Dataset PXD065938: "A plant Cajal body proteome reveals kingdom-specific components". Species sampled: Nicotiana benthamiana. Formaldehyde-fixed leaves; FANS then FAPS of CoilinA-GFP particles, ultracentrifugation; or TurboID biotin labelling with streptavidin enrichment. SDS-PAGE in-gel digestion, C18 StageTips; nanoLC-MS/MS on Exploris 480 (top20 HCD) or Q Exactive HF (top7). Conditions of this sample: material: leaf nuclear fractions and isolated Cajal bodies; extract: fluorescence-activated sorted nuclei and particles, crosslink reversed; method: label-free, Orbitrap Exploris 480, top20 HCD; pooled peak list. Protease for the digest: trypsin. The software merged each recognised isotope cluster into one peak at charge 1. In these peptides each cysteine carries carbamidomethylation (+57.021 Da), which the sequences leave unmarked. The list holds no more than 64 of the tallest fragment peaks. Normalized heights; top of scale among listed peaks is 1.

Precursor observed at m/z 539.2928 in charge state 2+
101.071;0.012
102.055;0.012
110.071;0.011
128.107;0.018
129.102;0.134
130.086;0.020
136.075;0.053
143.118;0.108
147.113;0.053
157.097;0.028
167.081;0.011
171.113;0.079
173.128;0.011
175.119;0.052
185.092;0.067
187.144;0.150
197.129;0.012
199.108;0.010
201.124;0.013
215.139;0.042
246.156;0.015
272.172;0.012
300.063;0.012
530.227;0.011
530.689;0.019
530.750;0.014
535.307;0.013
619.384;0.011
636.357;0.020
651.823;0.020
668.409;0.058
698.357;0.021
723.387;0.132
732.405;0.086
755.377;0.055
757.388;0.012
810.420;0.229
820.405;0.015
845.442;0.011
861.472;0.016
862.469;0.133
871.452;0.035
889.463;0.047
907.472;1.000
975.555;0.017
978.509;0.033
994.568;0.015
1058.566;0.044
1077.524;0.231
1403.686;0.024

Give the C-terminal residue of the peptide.
Residue: lysine (K).

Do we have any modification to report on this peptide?
Nope.

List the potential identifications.
VAPSSTSTSLK
Estimated confidence: very strong, 99%

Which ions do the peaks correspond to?
129.10,y1-H2O
130.09,y1-NH3
143.12,a2
147.11,y1
157.10,internal-PS-CO
167.08,internal-PS-H2O
171.11,b2
173.13,internal-SL-CO
185.09,internal-PS
201.12,internal-SL
535.31,y5
636.36,y6
723.39,y7
810.42,y8
889.46,y9-H2O
907.47,y9
978.51,y10

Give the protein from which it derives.
BUD13 homolog (LOC104213073, A0A1U7VEN2, Nicotiana sylvestris), residues 2 to 12 (shared; other genes: 1).

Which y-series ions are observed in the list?
y1, y5, y6, y7, y8, y9 and y10.